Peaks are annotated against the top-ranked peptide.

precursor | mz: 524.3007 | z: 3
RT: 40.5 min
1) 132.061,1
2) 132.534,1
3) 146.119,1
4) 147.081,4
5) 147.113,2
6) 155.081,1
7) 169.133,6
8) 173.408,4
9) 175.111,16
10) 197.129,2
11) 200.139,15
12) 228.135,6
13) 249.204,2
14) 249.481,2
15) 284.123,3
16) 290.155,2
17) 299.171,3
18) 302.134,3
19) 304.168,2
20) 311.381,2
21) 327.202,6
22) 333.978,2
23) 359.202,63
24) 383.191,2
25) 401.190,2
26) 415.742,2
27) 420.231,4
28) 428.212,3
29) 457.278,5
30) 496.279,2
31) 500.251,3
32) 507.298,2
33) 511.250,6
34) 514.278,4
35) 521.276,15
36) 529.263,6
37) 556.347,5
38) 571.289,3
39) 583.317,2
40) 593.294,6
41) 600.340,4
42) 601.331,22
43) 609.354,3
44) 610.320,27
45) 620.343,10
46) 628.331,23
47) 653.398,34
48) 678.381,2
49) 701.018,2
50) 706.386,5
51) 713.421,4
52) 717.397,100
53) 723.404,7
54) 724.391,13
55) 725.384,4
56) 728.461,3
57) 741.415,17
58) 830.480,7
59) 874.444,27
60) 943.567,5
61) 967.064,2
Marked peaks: 147.113 -> y1+; 169.133 -> internal-PV-CO; 197.129 -> internal-PV; 200.139 -> a2+; 228.135 -> b2+; 284.123 -> internal-AET-H2O; 299.171 -> b3+; 302.134 -> internal-AET; 327.202 -> y7-CH4SO++; 359.202 -> y7++; 415.742 -> y8++; 428.212 -> b4+; 457.278 -> y5-CH4SO+; 500.251 -> internal-PVGM[+15.9949]V; 511.250 -> b5-H2O+; 521.276 -> y5+; 529.263 -> b5+; 556.347 -> y6-CH4SO+; 571.289 -> internal-PVGM[+15.9949]VA; 600.340 -> a6+; 610.320 -> b6-H2O+; 620.343 -> y6+; 628.331 -> b6+; 653.398 -> y7-CH4SO+; 713.421 -> a7+; 717.397 -> y7+; 723.404 -> b7-H2O+; 724.391 -> b7-NH3+; 741.415 -> b7+; 830.480 -> y8+; 943.567 -> y9+
Leading candidate: NIAETVLIPVGM[+15.9949]VAK (99%)
Modified residues: oxidation on M12
Monoisotopic mass: 1569.8800 Da
Mass error: +0.2 ppm
Explained intensity: 75%
From protein: Uncharacterized protein (FEAC_23670, A0A0D8FRH9)
Protein positions: 62-76

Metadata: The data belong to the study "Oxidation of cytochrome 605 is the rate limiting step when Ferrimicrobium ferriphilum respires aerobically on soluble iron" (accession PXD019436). The sample analysed here came from Ferrimicrobium acidiphilum DSM 19497. The study asks which respiratory proteins let the acidophilic actinobacterium Ferrimicrobium acidiphilum oxidise extracellular ferrous iron, combining in situ absorbance kinetics on intact cells with genomic and proteomic analysis. For the proteome, a single cell pellet was digested and fractionated offline into 12 fractions, each analysed by LC-MS/MS. Digested with trypsin. The fragmentation method was HCD, and the measurements were made on Orbitrap Fusion.